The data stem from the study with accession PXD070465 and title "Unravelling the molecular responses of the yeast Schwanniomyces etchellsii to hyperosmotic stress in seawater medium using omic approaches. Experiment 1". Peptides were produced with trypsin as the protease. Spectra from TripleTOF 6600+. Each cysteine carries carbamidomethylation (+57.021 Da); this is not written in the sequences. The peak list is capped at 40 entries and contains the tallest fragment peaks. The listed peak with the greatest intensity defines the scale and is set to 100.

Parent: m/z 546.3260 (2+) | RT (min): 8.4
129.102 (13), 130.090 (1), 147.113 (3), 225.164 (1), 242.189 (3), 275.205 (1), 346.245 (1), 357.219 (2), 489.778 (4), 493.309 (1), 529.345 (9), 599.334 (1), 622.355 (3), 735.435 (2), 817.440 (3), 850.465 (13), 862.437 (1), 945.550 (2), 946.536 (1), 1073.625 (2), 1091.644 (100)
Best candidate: LKDIEFAKK (almost certain, 99%)
Modified residues: none
Precursor mass error: -1.1 ppm
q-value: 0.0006
Measured neutral mass: 1090.637 Da
Order not shown by the fragments: none
Marked peaks:
y(1)	147.11
y(2)	275.21
y(3)	346.25
y(4)	493.31
y(5)	622.36
y(6)	735.44
y(7)	850.47
y(8)²⁺	489.78
b(2)	242.19
b(3)	357.22
b(5)	599.33
b(7)	817.44
b(8)	945.55
y(1)-H2O	129.10
b(2)-NH3	225.16
precursor	1091.64